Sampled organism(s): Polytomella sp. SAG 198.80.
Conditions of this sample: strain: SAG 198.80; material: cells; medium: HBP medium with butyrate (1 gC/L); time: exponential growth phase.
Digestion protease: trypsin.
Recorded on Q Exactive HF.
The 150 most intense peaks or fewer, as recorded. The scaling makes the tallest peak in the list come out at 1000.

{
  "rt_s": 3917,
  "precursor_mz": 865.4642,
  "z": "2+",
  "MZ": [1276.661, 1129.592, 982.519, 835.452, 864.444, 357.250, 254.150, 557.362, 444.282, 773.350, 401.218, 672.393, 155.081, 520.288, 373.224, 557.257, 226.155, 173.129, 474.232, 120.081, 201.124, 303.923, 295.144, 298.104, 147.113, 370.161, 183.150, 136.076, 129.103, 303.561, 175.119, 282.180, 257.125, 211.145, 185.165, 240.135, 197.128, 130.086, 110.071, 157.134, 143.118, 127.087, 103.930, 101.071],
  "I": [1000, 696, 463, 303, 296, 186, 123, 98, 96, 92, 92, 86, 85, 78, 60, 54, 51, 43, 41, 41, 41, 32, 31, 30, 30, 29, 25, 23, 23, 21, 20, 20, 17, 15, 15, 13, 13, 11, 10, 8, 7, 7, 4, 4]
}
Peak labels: 120.081 (imm F), 127.087 (internal-PG-CO), 129.103 (y1-H2O+), 130.086 (y1-NH3+), 136.076 (imm Y), 147.113 (y1+), 155.081 (internal-PG), 173.129 (a2+), 183.150 (internal-LP-CO), 201.124 (b2+), 211.145 (internal-LP), 254.150 (internal-PGV), 295.144 (internal-FF), 357.250 (y3+), 401.218 (internal-PGVF), 444.282 (y4+), 557.362 (y5+), 672.393 (y6+), 835.452 (y7+), 982.519 (y8+), 1129.592 (y9+), 1276.661 (y10+)
Assignment: SLPGVFFFYDLSPIK
Certainty: 99%
Close rivals: none
PTMs: none; Intensity explained: 79%; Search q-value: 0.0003; Precursor neutral mass: 1728.914 Da